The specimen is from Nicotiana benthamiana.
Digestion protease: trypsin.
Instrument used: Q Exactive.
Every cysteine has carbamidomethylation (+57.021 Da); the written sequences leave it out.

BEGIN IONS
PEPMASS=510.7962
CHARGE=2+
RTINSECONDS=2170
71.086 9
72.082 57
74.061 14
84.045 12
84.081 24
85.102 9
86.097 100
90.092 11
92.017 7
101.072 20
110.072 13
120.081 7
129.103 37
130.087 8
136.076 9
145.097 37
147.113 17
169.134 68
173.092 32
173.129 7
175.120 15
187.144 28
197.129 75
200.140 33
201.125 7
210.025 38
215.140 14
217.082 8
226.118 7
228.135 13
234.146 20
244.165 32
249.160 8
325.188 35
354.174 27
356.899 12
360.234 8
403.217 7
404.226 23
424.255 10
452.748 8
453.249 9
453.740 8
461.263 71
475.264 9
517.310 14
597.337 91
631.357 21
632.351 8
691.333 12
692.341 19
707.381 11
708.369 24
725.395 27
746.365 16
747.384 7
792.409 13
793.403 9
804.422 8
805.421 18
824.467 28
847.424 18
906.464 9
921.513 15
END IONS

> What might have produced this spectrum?
VPVQPQQPK
Match confidence: 0.99
Other possibilities: none

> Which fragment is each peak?
| m/z | ion |
|---|---|
| 597.337 | y5 |
| 197.129 | b2 |
| 461.263 | y8(2+) |
| 169.134 | a2 |
| 72.082 | imm V |
| 129.103 | y1-H2O |
| 325.188 | internal-PVQ |
| 200.140 | internal-VQ-CO |
| 244.165 | y2 |
| 824.467 | y7 |
| 725.395 | y6 |
| 84.081 | imm K-NH3 |
| 708.369 | y6-NH3 |
| 404.226 | y7-NH3(2+) |
| 631.357 | b6-H2O |
| 101.072 | imm Q |
| 147.113 | y1 |
| 921.513 | y8 |
| 228.135 | internal-VQ |
| 84.045 | imm Q-NH3 |
| 424.255 | b4 |
| 453.249 | internal-VQPQ |
| 452.748 | y8-NH3(2+) |
| 130.087 | y1-NH3 |
| 226.118 | internal-QP |

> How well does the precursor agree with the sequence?
The m/z calculates to 510.7955, so the error is +1.4 ppm.

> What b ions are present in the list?
b2 and b4.